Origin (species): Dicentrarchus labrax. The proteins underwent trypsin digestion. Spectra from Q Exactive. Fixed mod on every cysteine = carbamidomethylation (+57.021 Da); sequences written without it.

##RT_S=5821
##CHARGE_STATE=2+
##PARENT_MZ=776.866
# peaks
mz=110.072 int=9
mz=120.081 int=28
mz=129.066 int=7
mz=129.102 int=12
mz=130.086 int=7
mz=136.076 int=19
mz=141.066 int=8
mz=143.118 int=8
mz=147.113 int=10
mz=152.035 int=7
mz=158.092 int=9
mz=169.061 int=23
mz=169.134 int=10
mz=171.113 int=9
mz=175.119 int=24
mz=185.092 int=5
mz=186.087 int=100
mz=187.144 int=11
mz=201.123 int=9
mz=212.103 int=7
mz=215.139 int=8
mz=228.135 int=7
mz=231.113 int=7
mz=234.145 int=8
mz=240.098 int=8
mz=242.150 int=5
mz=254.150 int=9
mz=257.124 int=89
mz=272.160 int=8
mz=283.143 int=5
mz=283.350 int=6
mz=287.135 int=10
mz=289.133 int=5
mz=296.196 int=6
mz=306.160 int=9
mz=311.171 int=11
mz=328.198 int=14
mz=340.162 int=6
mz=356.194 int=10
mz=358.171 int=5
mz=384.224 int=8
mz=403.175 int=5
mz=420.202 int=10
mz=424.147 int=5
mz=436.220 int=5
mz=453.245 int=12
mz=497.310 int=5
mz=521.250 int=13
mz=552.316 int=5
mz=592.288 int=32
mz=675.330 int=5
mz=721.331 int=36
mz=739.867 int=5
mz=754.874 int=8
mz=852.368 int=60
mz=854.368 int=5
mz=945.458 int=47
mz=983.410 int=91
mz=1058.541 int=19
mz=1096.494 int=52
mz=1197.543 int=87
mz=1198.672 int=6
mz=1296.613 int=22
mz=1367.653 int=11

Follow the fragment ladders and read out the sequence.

The neutral mass is 1551.717 Da for the 2+ precursor at m/z 776.866.

y ladder from the C-terminus, baseline water + proton = 19.018:
y1 175.119: +156.101 = R
y2 306.160: +131.041 = M
y3 420.202: +114.042 = N
y4 521.250: +101.048 = T
y5 592.288: +71.038 = A
y6 721.331: +129.043 = E
y7 852.368: +131.037 = M
y8 983.410: +131.042 = M
y9 1096.494: +113.084 = L/I
y10 1197.543: +101.049 = T
y11 1296.613: +99.070 = V
y12 1367.653: +71.040 = A
Mass difference, last y ion to MH+: 185.07 = possibly A + N, or G + Q

Take a proton (1.007) as the start and read the b series from the N-terminus:
b2 186.087: +185.080 = possibly A + N, or G + Q
b3 257.124: +71.037 = A
b4 356.194: +99.070 = V

Sequence with mass gaps: [185.080 Da]AVTLMMEATNMR. Leu and Ile weigh the same, so both are written L.

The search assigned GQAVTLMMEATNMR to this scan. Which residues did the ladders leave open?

185.080 Da is GQ, whose residues add up to 185.080.
Total: 1551.721 Da calculated, 1551.717 Da from the precursor.

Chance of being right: 99%
Matched peaks: 143.118 AV-CO internal; 158.092 a2; 169.061 b2-NH3; 171.113 AV internal; 175.119 y1; 186.087 b2; 187.144 TL-CO internal; 201.123 VT internal; 215.139 TL internal; 240.098 b3-NH3; 254.150 AVT-H2O internal; 257.124 b3; 272.160 AVT internal; 287.135 ATN internal; 289.133 y2-NH3; 306.160 y2; 328.198 a4; 356.194 b4; 403.175 y3-NH3; 420.202 y3; 521.250 y4; 552.316 b6-H2O; 592.288 y5; 721.331 y6; 852.368 y7; 983.410 y8; 1096.494 y9; 1197.543 y10; 1296.613 y11; 1367.653 y12